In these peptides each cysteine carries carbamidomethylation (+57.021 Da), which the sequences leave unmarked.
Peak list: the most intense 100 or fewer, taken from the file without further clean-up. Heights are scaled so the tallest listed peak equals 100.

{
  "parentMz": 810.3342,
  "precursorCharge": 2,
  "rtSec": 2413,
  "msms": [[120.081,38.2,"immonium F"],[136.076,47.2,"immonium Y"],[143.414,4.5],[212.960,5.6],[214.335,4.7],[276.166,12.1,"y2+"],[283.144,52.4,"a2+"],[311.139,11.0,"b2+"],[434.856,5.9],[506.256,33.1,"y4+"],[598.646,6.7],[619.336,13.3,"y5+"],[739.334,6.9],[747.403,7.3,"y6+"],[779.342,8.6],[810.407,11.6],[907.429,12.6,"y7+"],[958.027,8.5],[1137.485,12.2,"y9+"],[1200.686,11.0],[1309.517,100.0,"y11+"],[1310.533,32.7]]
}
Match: FYGDDDCQITETR
Certainty: 99%
Molecular formula: C67H98N18O27S
Explained intensity: 76%
Bonds covered: 7 of 12
Protein: DNA polymerase (GSPATT00008489001, A0CMJ3)
Location: 214-226
Observed mass: 1618.654 Da

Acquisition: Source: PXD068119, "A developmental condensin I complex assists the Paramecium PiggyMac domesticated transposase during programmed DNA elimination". Species of origin: Paramecium tetraurelia. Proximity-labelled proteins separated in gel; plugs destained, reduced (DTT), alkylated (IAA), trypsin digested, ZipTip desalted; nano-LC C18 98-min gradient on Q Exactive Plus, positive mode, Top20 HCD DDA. The proteins underwent trypsin digestion.